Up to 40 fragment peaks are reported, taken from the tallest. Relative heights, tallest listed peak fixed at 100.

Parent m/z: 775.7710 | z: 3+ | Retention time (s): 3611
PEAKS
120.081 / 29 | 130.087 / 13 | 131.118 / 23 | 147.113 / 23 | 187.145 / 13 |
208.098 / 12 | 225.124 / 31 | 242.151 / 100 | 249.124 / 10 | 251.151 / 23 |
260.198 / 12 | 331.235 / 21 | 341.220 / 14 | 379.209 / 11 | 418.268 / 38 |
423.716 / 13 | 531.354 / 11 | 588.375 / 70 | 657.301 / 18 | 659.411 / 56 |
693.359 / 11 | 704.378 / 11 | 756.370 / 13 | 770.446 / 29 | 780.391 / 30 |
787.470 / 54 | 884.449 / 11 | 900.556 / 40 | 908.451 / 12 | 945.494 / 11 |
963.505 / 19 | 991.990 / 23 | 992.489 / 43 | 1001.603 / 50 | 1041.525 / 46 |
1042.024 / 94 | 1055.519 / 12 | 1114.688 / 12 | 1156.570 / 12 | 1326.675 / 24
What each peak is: 147.11 y1 +K, 260.20 y2 +I, 331.24 y3 +A, 418.27 y4 +S, 531.35 y5 +L, 588.38 y6 +G, 659.41 y7 +A, 787.47 y8 +Q, 900.56 y9 +L, 1001.60 y10 +T, 1114.69 y11 +L, 251.15 b2 +LH, 379.21 b3 +Q, 963.51 b9, 130.09 y1-NH3, 770.45 y8-NH3, 423.72 b8-H2O(2+), 945.49 b9-H2O, 704.38 b13-H2O(2+), 249.12 FT internal, 120.08 immonium F
Call: LHQLGNNSVFTLTLQAGLSAIK (prob. 99%)
PTMs: none | Formula: C104H173N29O31 | Monoisotopic mass: 2324.2852 Da | Bond coverage: 14 of 21 | Protein: E3 ubiquitin-protein transferase MAEA (MAEA, Q7L5Y9) | Residues: 277-298 | Protein's organism: Homo sapiens | Precursor neutral mass: 2324.291 Da | Order not fixed by the main ion series: L1-H2, L4-V9, F10-T11
Apparently also in the isolation window: IQVSEGFHVGLTFQSFEIER, charge 3, m/z 775.06; its peaks: 242.15 b2, 341.22 b3, 693.36 y5, 780.39 y6, 908.45 y7, 1055.52 y8, 1156.57 y9, 1326.68 y11

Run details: The sample was prepared from Homo sapiens. Protease: trypsin. Fragmentation method: HCD.